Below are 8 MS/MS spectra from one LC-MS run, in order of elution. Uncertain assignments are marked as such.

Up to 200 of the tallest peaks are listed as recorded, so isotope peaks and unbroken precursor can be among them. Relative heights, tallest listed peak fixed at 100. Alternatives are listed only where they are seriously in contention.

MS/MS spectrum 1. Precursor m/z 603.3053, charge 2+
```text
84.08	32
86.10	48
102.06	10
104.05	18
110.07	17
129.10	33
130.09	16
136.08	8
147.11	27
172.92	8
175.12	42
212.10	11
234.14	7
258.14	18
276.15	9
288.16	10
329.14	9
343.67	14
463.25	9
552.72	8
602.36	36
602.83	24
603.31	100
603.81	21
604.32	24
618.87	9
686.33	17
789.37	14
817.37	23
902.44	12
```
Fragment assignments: -
Candidates: not identified

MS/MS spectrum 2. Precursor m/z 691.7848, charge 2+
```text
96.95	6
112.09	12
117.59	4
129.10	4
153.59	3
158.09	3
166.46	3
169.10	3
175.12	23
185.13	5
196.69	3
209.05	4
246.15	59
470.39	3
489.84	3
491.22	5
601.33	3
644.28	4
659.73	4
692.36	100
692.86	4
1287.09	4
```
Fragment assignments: -
Candidates: none found

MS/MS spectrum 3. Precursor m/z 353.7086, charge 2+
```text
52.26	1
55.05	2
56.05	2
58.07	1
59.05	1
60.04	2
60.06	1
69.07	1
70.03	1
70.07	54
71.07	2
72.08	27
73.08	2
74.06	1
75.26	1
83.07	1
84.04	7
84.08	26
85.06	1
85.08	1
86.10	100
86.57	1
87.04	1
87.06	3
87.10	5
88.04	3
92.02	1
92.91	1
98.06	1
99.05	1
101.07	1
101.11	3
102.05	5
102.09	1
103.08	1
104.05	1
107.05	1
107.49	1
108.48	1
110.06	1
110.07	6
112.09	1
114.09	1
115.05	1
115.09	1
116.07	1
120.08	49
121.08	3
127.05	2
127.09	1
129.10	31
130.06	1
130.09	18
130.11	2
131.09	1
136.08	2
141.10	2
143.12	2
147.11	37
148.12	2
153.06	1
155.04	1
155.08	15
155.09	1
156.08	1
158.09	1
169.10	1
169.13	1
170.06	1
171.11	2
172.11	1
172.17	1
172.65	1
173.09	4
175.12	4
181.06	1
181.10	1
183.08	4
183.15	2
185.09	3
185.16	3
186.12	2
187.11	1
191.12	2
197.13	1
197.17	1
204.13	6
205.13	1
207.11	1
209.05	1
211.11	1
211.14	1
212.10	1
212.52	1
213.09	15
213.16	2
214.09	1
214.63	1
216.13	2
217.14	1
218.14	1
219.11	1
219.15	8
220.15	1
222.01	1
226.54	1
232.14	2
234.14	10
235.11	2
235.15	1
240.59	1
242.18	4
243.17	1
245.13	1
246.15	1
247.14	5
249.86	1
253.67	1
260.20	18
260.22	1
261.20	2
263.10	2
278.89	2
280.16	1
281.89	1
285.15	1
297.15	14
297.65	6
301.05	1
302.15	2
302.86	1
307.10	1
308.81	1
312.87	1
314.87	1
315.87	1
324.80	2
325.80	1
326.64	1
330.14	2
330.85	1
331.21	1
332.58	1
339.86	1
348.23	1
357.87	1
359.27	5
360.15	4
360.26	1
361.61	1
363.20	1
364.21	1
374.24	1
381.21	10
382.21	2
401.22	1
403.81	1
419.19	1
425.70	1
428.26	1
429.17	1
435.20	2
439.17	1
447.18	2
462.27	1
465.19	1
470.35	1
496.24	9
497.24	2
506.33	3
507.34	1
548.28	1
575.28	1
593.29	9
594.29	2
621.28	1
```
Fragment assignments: -
Candidates: no confident match

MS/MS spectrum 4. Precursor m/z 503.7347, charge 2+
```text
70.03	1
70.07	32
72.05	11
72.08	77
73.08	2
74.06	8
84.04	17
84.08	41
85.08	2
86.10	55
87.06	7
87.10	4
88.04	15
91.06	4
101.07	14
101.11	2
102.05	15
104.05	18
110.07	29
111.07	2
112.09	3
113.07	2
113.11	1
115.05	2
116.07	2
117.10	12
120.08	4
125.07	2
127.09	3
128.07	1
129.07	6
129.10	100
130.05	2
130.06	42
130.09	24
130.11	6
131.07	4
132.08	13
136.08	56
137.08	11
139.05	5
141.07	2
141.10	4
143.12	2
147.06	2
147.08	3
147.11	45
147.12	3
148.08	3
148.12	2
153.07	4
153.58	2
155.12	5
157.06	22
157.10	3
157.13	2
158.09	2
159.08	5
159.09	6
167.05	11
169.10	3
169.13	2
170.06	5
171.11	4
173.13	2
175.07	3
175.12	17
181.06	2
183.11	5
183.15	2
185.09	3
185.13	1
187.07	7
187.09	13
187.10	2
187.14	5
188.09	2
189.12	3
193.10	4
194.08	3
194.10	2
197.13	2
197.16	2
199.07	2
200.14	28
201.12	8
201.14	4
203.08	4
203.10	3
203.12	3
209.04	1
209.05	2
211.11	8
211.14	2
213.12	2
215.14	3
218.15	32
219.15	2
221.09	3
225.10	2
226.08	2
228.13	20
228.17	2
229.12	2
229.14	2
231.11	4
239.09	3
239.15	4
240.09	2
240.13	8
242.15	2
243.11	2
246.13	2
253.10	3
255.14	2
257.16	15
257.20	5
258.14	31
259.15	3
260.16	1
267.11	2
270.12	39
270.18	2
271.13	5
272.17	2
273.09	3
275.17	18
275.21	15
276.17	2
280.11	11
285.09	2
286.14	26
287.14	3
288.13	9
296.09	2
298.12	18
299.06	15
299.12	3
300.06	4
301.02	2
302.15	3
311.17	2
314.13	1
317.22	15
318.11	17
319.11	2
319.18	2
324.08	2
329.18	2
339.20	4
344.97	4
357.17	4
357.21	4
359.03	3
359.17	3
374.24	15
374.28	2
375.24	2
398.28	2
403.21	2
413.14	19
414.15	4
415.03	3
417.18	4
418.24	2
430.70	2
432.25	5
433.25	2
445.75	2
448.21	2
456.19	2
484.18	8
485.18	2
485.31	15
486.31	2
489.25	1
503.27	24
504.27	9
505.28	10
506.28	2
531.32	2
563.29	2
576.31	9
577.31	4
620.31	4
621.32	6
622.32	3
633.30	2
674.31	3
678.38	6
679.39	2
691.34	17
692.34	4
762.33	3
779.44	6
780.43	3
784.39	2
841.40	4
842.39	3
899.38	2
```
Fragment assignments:
* 147.11 = y1
* 275.17 = y2
* 374.24 = y3
* 576.31 = y5
* 691.34 = y6
* 129.10 = y1-H2O
* 130.09 = y1-NH3
* 257.16 = y2-H2O
* 258.14 = y2-NH3
* 357.21 = y3-NH3
* 674.31 = y6-NH3
* 430.70 = y7-NH3²⁺
* 298.12 = b2-H2O
* 413.14 = b3-H2O
* 484.18 = b4-H2O
* 102.05 = a1
* 288.13 = a2
* 302.15 = internal AMV
* 318.11 = internal DAM
* 359.17 = internal MVQ
* 417.18 = internal DAMV
* 72.08 = imm(V)
* 84.04 = imm(E-H2O)
* 84.08 = imm(K-NH3)
* 88.04 = imm(D)
* 101.07 = imm(Q)
* 101.11 = imm(K)
* 104.05 = imm(M)
* 159.09 = imm(W)
* 73.08 = imm(V)+i
* 85.08 = imm(K-NH3)+i
* 148.12 = y1+i
* 259.15 = y2-NH3+i
* 276.17 = y2+i
* 299.12 = b2-H2O+i
* 319.11 = internal DAM+i
* 375.24 = y3+i
* 414.15 = b3-H2O+i
* 485.18 = b4-H2O+i
* 577.31 = y5+i
Candidates:
1. EWDAMVQK, probability 0.90
Calculated monoisotopic mass: 1005.4590 Da
Residues the ladder does not order: E1-W2, A4-M5

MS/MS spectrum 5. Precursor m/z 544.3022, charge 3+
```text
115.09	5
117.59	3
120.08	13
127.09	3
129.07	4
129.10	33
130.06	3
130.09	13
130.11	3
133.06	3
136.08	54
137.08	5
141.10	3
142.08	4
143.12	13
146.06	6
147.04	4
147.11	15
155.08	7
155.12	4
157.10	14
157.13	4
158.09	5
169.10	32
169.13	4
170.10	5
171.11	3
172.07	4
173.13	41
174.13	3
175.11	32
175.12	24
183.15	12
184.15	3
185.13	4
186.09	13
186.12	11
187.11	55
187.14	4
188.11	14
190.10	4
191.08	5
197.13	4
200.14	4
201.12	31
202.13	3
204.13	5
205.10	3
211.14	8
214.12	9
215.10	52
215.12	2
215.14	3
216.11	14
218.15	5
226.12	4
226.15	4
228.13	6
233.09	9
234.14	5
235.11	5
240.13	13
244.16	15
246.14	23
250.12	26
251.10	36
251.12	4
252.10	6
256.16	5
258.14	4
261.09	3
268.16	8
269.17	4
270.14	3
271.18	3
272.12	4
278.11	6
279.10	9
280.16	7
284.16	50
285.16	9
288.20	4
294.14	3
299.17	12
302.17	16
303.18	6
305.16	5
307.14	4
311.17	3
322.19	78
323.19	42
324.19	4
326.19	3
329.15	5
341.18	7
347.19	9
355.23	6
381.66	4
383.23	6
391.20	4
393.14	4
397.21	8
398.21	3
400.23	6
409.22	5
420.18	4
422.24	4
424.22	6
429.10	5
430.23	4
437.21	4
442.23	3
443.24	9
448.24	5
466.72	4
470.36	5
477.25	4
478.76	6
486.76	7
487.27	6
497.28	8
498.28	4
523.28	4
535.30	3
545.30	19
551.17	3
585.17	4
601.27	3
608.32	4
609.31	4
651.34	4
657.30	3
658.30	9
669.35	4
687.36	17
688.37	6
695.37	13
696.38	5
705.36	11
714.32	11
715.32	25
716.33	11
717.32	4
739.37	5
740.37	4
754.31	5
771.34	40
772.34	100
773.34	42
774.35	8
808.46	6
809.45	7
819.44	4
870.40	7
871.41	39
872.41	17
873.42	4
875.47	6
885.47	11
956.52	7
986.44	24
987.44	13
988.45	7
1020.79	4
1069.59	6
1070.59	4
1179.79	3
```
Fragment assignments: -
Candidates: unidentified

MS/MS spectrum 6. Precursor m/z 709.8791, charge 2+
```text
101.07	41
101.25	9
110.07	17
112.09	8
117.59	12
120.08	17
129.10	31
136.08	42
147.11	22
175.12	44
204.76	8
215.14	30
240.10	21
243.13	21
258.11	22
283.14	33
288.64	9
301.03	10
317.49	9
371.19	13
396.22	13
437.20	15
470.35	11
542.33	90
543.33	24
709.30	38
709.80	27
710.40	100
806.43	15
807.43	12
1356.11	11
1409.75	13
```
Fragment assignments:
* 147.11 = y1
* 542.33 = y5
* 806.43 = y7
* 243.13 = b2
* 371.19 = b3
* 129.10 = y1-H2O
* 215.14 = a2
* 283.14 = internal PGQ
* 396.22 = internal PGQI
* 101.07 = imm(Q)
* 136.08 = imm(Y)
* 543.33 = y5+i
* 807.43 = y7+i
Candidates:
1. IEQELTYPGQIK, probability 0.80

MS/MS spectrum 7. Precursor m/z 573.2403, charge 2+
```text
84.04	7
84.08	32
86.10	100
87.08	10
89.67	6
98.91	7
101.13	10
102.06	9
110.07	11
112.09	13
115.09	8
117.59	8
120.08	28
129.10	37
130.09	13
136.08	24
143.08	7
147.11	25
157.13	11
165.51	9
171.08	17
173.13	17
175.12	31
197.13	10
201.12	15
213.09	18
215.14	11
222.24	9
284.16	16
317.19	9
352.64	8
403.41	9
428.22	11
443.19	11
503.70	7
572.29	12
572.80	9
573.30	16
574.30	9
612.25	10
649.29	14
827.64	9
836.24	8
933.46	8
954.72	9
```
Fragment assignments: -
Candidates: no confident match

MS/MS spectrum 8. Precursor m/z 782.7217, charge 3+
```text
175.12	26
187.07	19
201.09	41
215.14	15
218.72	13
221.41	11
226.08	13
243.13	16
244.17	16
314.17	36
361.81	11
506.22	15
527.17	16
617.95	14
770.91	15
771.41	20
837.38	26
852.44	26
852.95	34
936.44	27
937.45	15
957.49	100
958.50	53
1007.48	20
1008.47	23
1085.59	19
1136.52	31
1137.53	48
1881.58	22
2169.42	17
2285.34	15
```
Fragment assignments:
* 175.12 = y1
* 957.49 = y9
* 1085.59 = y10
* 770.91 = y15²⁺
* 852.44 = y16²⁺
* 187.07 = b2
* 527.17 = b5-NH3
* 771.41 = y15²⁺+i
* 852.95 = y16²⁺+i
* 958.50 = y9+i
Candidates:
1. GEENNVYGIDGLKPVEASAVER, probability 0.90
Calculated monoisotopic mass: 2345.1499 Da
Residues the ladder does not order: G1-E2, E3-V6, G8-L12, P14-E21
Likely also present: AELIEAVQDYQAGR, 2+, precursor 781.89. Ions: b2 201.09, b3 314.17, y7 837.38, y8 936.44, y9 1007.48, y10 1136.52

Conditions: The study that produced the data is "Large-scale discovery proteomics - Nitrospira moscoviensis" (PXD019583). Sample organism: Nitrospira moscoviensis. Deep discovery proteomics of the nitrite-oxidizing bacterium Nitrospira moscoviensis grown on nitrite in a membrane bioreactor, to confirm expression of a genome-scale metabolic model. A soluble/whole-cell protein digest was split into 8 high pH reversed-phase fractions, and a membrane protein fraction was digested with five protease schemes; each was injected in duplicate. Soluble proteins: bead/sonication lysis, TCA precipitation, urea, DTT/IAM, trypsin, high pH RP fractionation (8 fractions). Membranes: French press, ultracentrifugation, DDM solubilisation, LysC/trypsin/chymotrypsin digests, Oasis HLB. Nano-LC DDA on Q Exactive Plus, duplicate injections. Recorded for this sample: run type: fraction series; strain: M-1; genome: NZ_CP011801.1; material: cells; medium: NOB mineral salts medium with nitrite; setting: membrane bioreactor, steady state; extract: soluble protein fraction, high pH reversed-phase fractionated; fraction: high pH fraction 3. The protein sample was treated with trypsin for digestion.